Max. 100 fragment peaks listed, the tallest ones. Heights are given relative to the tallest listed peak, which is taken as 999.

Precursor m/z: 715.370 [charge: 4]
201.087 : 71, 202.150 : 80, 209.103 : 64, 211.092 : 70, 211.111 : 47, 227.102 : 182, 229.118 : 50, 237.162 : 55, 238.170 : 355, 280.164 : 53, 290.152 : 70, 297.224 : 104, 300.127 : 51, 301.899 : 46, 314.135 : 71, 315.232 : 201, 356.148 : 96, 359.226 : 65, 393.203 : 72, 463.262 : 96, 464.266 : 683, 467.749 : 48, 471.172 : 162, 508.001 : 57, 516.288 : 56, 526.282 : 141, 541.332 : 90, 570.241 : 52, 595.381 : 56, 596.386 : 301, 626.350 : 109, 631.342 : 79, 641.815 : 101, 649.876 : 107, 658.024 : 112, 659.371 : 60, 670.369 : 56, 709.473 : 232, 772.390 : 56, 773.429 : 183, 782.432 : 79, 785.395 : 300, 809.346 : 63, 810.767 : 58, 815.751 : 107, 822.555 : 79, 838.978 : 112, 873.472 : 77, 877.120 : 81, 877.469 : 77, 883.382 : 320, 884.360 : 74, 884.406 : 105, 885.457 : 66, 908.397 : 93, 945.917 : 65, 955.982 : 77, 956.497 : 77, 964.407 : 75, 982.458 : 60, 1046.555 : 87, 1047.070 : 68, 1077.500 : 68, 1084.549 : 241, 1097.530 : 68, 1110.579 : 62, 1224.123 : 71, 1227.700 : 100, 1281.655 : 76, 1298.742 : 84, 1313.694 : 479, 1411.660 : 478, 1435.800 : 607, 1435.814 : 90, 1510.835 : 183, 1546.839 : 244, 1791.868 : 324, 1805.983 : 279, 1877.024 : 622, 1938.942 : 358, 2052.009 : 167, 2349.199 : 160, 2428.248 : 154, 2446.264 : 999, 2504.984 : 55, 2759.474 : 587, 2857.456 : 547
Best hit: K[Label:2H(4)]S[Phospho]LPEEDVAEIQHAEEFLIK[Label:2H(4)]PESK[Label:2H(4)] [secure]
PTMs: a SILAC label on K1, phosphorylation on S2, a SILAC label on K20 and a SILAC label on K24
Chemical formula: C123H185[2H]12N30O45P
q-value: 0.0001
Protein: H/ACA ribonucleoprotein complex subunit DKC1 (DKC1, O60832)
Order not shown by the fragments: K1-S2, E6-D7, E15-F17, P21-E22, S23-K24
Annotation: int(AE) (201.087) | b2-H3PO4 (202.150) | int(HA) (209.103) | int(PE) (227.102) | y6(3+) (237.162) | y2 (238.170) | b2 (300.127) | int(PES) (314.135) | b3-H3PO4 (315.232) | int(PEE) (356.148) | b7-H3PO4(2+) (393.203) | y4 (464.266) | int(PEED) (471.172) | b5-H3PO4 (541.332) | int(PEEDV) (570.241) | y5 (596.386) | y16(3+) (626.350) | y11(2+) (649.876) | y17(3+) (659.371) | b6-H3PO4 (670.369) | y6 (709.473) | y13-H2O(2+) (773.429) | y13(2+) (782.432) | b7-H3PO4 (785.395) | y7 (822.555) | y14(2+) (838.978) | b7 (883.382) | b8 (982.458) | b10-H3PO4 (1084.549) | y19(2+) (1110.579) | y10 (1227.700) | y11 (1298.742) | y12 (1435.800) | y13-NH3 (1546.839) | b16-H3PO4 (1791.868) | y15 (1805.983) | y16 (1877.024) | b17-H3PO4 (1938.942) | b18-H3PO4 (2052.009) | y20 (2349.199) | y21-H2O (2428.248) | y21 (2446.264)

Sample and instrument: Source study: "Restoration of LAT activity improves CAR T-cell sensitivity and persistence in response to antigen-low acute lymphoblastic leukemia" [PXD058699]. Organism: Homo sapiens. Digestion was done with trypsin. Recorded on Q Exactive HF-X. Where isotope peaks gave a fragment's charge, it was converted to its singly charged m/z.